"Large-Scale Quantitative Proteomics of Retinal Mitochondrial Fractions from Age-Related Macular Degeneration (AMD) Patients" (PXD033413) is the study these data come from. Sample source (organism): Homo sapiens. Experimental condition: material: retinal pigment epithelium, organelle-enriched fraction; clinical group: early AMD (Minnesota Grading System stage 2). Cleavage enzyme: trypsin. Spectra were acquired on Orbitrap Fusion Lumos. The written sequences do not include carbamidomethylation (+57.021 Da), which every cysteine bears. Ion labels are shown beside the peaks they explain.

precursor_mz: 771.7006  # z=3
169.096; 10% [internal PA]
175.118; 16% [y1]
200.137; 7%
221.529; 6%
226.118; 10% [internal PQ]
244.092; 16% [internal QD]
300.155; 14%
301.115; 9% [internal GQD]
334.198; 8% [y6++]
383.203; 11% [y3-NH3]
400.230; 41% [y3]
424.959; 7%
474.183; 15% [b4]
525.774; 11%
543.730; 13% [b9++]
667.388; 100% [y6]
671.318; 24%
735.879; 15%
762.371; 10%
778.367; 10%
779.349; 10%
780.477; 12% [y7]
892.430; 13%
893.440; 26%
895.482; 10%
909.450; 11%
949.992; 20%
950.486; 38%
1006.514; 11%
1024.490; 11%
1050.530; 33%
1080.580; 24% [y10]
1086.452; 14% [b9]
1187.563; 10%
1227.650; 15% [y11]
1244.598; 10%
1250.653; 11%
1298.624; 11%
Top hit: DDKDPQCNIFGQDLPAVPQR 0.90
Modified residues: only the fixed ones | Molecular formula: C98H153N29O34S | Theoretical neutral mass: 2312.0855 Da | Matched intensity: 49% | Cleavages seen: 7 of 19 | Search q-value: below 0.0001 | From protein: Transient receptor potential cation channel subfamily M member 7 (TRPM7, Q96QT4) | Residues: 1321-1340 | Neutral mass: 2312.080 Da